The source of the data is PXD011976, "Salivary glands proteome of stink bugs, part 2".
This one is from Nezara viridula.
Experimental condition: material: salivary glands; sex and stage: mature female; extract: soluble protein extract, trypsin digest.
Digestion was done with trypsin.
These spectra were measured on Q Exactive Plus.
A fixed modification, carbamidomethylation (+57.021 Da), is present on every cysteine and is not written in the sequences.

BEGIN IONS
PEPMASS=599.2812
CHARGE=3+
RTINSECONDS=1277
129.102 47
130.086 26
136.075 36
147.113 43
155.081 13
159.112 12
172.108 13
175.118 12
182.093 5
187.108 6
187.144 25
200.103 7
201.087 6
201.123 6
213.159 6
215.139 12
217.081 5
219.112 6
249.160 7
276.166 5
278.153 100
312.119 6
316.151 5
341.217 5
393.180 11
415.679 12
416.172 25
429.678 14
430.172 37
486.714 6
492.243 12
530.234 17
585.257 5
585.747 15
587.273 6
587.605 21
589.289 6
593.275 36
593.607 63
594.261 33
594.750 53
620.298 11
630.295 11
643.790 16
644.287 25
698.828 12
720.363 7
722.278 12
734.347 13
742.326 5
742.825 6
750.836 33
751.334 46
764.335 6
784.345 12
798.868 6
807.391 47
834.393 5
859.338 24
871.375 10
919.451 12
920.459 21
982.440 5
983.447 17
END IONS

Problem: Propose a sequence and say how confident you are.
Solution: QAEAHSDHLSEVVDMK
Confidence: 99%

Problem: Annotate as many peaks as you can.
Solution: y1-H2O (129.102), y1-NH3 (130.086), y1 (147.113), a2 (172.108), b2-H2O (182.093), b2 (200.103), internal AE (201.087), internal LS (201.123), internal SE (217.081), y2 (278.153), b3-NH3 (312.119), internal SEV (316.151), y3 (393.180), b8-H2O²⁺ (429.678), b8-NH3²⁺ (430.172), b9-NH3²⁺ (486.714), y4 (492.243), parent-H2O³⁺ (593.275), parent-NH3³⁺ (593.607), b11-H2O²⁺ (594.261), b11-NH3²⁺ (594.750), y11²⁺ (630.295), b12-H2O²⁺ (643.790), b12-NH3²⁺ (644.287), y12²⁺ (698.828), y6 (720.363), b7-NH3 (722.278), y13²⁺ (734.347), b14-H2O²⁺ (750.836), b14-NH3²⁺ (751.334), y14²⁺ (798.868), y7 (807.391), y15²⁺ (834.393), b8-NH3 (859.338)

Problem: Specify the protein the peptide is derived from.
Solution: MICOS complex subunit MIC60 (NEZAVI_LOCUS7204, A0A9P0H8I2), residues 422 to 437.

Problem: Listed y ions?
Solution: y1, y2, y3, y4, y6, y7, y11, y12, y13, y14 and y15.